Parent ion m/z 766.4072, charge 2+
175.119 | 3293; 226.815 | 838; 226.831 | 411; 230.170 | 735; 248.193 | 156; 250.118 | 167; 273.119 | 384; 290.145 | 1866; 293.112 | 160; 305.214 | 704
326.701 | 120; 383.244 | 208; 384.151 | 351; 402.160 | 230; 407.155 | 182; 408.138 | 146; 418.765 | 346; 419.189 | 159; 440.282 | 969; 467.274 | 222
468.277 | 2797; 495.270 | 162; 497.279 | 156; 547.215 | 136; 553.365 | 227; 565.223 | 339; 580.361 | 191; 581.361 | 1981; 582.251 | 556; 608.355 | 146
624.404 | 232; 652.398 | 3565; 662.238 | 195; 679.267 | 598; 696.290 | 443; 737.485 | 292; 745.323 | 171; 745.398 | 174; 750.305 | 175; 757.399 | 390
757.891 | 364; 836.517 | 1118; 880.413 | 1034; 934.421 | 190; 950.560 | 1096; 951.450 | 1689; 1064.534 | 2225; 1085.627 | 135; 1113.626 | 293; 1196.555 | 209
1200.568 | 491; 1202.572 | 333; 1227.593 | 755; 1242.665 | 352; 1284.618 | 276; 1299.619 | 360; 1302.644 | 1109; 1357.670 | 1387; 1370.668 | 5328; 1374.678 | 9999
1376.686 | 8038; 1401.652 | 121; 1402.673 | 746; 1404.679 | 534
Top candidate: (tmtpro)-YLAIANYEDR - 0.99
Mods: a TMTpro tag on the N-terminus | Chemical formula: C63[13C]7H107N15[15N]2O21 | Error: -0.3 ppm | Backbone bonds with an ion: 8 of 9 | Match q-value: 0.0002 | Order not shown by the fragments: I4-A5
Assignments:
175.119,y_1
273.119,y_2-NH3
290.145,y_2
293.112,internal YE
305.214,whole tag
402.160,y_3-NH3
407.155,internal NYE
408.138,internal YED
419.189,y_3
440.282,a_1
468.277,b_1
553.365,a_2
565.223,y_4-NH3
581.361,b_2
582.251,y_4
624.404,a_3
652.398,b_3
679.267,y_5-NH3
696.290,y_5
750.305,y_6-NH3
757.399,precursor-H2O^2
757.891,precursor-NH3^2
836.517,b_5
880.413,y_7
934.421,y_8-NH3
950.560,b_6
951.450,y_8
1064.534,y_9
1085.627,a_7
1113.626,b_7
1242.665,b_8

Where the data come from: enzyme=trypsin. These spectra were measured on Orbitrap Fusion Lumos.